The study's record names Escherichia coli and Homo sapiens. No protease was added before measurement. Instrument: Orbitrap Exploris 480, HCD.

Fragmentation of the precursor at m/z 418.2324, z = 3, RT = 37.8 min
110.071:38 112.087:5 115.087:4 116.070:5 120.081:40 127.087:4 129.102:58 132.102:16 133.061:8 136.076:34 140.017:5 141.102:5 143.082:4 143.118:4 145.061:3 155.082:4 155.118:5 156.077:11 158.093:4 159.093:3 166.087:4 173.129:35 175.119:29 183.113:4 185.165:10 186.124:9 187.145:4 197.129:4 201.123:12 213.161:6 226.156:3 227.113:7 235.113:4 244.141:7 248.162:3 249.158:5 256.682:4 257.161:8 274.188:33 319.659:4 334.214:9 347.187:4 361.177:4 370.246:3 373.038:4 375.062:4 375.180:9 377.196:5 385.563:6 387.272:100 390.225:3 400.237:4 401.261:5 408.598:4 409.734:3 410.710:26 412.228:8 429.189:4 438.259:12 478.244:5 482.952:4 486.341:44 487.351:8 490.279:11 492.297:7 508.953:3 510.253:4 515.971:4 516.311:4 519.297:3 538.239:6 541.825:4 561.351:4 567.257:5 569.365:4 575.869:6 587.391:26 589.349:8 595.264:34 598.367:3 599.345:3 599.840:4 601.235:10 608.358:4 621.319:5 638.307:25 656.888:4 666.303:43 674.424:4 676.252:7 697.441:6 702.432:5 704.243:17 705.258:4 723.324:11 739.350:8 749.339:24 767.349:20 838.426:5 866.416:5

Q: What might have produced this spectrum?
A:
* SRMYGATVIVR | high

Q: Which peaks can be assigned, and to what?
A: 112.087: imm R-17; 136.076: imm Y; 158.093: y1-17; 173.129: internal TV-28; 175.119: y1; 183.113: internal TV-18; 185.165: internal VI-28; 201.123: internal TV; 213.161: internal VI; 227.113: b2-17; 244.141: b2; 257.161: y2-17; 274.188: y2; 347.187: a3; 370.246: y3-17; 375.180: b3; 387.272: y3; 412.228: prec-18^3; 486.341: y4; 510.253: a4; 538.239: b4; 587.391: y5; 595.264: b5; 638.307: a6; 666.303: b6; 697.441: y7-18; 749.339: b7-18; 767.349: b7; 838.426: a8; 866.416: b8

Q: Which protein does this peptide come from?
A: Protein bicaudal C homolog 1 (BICC1, Q9H694, Homo sapiens), residues 245 to 255.